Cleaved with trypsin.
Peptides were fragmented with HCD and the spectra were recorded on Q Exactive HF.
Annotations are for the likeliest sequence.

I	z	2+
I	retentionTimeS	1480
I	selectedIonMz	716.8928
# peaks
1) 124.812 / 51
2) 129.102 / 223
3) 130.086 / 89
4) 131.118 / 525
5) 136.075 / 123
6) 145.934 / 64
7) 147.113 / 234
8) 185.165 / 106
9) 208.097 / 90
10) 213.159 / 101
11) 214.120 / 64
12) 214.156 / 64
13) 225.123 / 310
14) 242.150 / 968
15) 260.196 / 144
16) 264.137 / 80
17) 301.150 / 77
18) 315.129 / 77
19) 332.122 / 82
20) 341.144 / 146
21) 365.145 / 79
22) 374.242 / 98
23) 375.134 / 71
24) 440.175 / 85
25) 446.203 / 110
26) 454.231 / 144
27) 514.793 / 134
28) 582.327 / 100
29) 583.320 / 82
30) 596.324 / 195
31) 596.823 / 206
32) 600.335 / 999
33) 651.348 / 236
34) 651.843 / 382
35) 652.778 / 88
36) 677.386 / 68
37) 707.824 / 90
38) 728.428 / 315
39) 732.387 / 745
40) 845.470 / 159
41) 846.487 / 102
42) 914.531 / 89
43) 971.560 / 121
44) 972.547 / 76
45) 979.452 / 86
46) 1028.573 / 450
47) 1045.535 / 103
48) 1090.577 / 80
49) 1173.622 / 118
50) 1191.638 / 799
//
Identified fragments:
y1+ +K 147.11
y2+ +I 260.20
y3+ +N 374.24
y5+ +PE 600.34
y6+ +K 728.43
y8+ +SV 914.53
y9+ +G 971.56
y10+ +G 1028.57
y10++ 514.79
y11+ +Y 1191.64
y11++ 596.32
b2+ +IQ 242.15
y1-H2O+ 129.10
y1-NH3+ 130.09
y5-H2O+ 582.33
y11-H2O+ 1173.62
y12-H2O++ 651.35
y12-NH3++ 651.84
b2-NH3+ 225.12
a2+ 214.16
internal-GGSV 301.15
internal-PEN 341.14
internal-YGGS 365.15
internal-PENI 454.23
immonium Y 136.08
y11++ isotope 596.82
Proposed sequence: IQYGGSVKPENIK (firm, 99%)
Mods: none
Elemental formula: C64H105N17O20
Calculated mass: 1431.7722 Da
Mass error: -0.8 ppm
Bond coverage: 9 of 12
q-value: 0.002
Residues whose order the peaks leave open: I1-Q2, S6-V7, P9-E10